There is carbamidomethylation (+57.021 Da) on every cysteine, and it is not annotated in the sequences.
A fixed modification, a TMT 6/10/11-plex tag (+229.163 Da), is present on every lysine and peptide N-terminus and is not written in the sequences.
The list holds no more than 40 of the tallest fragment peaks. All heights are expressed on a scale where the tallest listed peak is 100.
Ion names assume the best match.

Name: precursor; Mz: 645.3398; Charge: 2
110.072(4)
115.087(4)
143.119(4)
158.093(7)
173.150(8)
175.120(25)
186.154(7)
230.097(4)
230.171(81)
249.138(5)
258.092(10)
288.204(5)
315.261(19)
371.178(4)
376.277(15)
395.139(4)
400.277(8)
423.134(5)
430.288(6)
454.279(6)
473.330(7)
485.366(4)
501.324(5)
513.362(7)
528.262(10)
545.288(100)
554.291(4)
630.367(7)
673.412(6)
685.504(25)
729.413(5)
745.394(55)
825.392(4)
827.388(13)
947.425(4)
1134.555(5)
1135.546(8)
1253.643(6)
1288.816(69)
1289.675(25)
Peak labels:
mz,ion
158.093,y1-NH3
175.120,y1
230.097,int PC-CO
230.171,cleaved tag
258.092,int PC
288.204,y2
315.261,a1
371.178,int PCL
430.288,b2
473.330,a3
501.324,b3
528.262,y4-NH3
545.288,y4
630.367,b4
745.394,b5
947.425,y8
1289.675,precursor
Hits: {"LSAEDPCLR": 0.99}
Modified residues: only the fixed ones
Precursor error: +0.2 ppm
Matched intensity: 62%
Source protein: Elongation factor G (H16_B1911, Q0JZY1)
Protein positions: 416-424
Neutral mass: 1288.665 Da
Stretches of unproven order: P6-C7

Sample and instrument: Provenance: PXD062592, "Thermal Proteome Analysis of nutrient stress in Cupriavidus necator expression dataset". Biological source: Cupriavidus necator H16. Experimental condition: strain: H16; material: cells. The digesting enzyme was trypsin. Analysis was carried out on Q Exactive. Peaks come from MaxQuant's processed lists, in which most multiply charged fragments are given as 1+.